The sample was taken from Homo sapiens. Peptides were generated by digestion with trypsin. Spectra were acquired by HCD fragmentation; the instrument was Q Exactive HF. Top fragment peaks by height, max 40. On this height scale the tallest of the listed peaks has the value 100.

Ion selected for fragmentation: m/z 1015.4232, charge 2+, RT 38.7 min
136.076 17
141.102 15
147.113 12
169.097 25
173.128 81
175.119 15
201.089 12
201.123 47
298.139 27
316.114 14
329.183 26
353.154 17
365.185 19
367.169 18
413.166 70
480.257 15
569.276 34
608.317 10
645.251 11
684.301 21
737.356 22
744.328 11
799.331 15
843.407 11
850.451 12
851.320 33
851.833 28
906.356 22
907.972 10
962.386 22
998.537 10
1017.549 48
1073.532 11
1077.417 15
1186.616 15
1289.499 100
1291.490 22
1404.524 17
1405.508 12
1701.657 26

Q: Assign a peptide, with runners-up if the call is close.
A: SIQPAEDPDDYDDGFSMK (high)

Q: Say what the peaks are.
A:
| m/z | ion |
|---|---|
| 1289.499 | y11 |
| 173.128 | a2 |
| 413.166 | internal PAED |
| 201.123 | b2 |
| 569.276 | y5 |
| 298.139 | internal PAE |
| 329.183 | b3 |
| 1701.657 | y15 |
| 169.097 | internal PA |
| 962.386 | y8 |
| 906.356 | y16-H2O^2+ |
| 684.301 | y6 |
| 365.185 | y3 |
| 1404.524 | y12 |
| 136.076 | imm(Y) |
| 799.331 | y7 |
| 141.102 | internal PA-CO |
| 1077.417 | y9 |
| 316.114 | internal AED |
| 147.113 | y1 |
| 201.089 | internal AE |
| 645.251 | y11^2+ |